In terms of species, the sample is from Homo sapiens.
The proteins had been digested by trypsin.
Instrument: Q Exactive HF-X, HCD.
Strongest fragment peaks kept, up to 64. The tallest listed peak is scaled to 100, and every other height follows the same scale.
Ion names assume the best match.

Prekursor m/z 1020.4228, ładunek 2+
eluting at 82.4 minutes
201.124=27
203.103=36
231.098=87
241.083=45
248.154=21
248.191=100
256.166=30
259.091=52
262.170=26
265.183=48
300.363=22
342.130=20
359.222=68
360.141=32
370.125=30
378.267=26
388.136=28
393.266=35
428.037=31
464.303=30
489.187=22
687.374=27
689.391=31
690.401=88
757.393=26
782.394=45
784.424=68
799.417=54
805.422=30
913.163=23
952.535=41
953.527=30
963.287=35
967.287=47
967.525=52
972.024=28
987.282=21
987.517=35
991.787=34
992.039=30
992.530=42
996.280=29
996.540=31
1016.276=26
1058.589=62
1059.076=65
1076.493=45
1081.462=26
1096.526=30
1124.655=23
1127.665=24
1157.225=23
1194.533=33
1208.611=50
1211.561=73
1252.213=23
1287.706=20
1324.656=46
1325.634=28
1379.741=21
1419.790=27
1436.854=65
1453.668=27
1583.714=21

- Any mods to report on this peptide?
  Yes. Present: phosphorylation on S9 and a SILAC label on K16.

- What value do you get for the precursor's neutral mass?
  (m/z − 1.00728) × 2 = 2038.831 Da.

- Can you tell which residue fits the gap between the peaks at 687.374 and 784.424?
  A gap of 97.050 fits proline (P), residue mass 97.053.

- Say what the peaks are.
  248.191 y(2) +PK(+4.03); 687.374 y(5) +FYE; 784.424 y(6) +P; 231.098 b(2) +TE; 360.141 b(3) +E; 489.187 b(4) +E; 359.222 y(3)-H2O; 1096.526 y(9)-H3PO4; 1211.561 y(10)-H3PO4; 1324.656 y(11)-H3PO4; 1453.668 y(12)-H3PO4; 342.130 b(3)-H2O; 203.103 a(2); 370.125 internal EEE-H2O; 388.136 internal EEE

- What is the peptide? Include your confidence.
  TEEEELDES(+79.97)NPFYEPK(+4.03) [99%]

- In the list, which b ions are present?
  b2, b3 and b4.

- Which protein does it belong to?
  EH domain-binding protein 1 (EHBP1, Q8NDI1), residues 361 to 376.

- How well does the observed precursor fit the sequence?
  +3.7 ppm, based on a calculated m/z of 1020.4190.

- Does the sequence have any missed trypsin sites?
  No.